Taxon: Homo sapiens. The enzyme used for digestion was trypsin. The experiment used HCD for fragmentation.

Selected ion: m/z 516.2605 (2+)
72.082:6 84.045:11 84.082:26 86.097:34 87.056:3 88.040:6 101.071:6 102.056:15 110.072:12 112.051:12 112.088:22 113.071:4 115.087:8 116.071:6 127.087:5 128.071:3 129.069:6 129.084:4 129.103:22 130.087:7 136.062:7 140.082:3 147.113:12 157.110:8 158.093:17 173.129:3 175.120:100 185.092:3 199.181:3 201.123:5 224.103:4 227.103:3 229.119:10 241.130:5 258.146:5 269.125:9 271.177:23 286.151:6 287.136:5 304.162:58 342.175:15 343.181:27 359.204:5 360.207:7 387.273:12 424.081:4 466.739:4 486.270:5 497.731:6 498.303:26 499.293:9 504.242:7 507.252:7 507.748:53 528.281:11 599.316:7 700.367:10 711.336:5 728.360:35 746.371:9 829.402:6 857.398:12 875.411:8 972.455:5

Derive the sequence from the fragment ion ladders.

The precursor ion (m/z 516.2605, charge 2+) has a neutral mass of 1030.506 Da.

y ladder, starting at 19.018 for water plus a proton, read from the C-terminus:
y1 175.120: +156.102 = R
y2 304.162: +129.042 = E
y4 504.242: +200.080 = a gap, perhaps A + E
y6 746.371: +242.129 = a gap, perhaps E + L/I, or K + N
y7 875.411: +129.040 = E
From the end of the y ladder to the whole peptide (MH+): 156.10 = R

b ions: N-terminus first, starting mass one proton (1.007):
b2 286.151: +285.144 = a gap, perhaps E + R, or V + W
b4 528.281: +242.130 = a gap, perhaps E + L/I, or K + N
b5 599.316: +71.035 = A
b6 728.360: +129.044 = E
b7 857.398: +129.038 = E
Mass difference, last b ion to MH+ minus H2O: 156.11 = R

So far the sequence reads RE<242.130>AEER, with masses in place of the unread parts.

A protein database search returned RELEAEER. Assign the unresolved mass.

The gap of 242.130 is LE, calculated 242.127.
Calculated mass 1030.504 Da; observed 1030.506 Da.

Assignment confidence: 99%
Annotated peaks: imm. E-H2O = 84.05 | imm. L/I = 86.10 | imm. E = 102.06 | imm. R-NH3 = 112.09 | y1-H2O+ = 157.11 | y1-NH3+ = 158.09 | y1+ = 175.12 | b2-NH3+ = 269.13 | b2+ = 286.15 | y2-NH3+ = 287.14 | y2+ = 304.16 | y4+ = 504.24 | prec-H2O++ = 507.25 | prec-NH3++ = 507.75 | b4+ = 528.28 | b5+ = 599.32 | a6+ = 700.37 | b6-NH3+ = 711.34 | b6+ = 728.36 | y6+ = 746.37 | a7+ = 829.40 | b7+ = 857.40 | y7+ = 875.41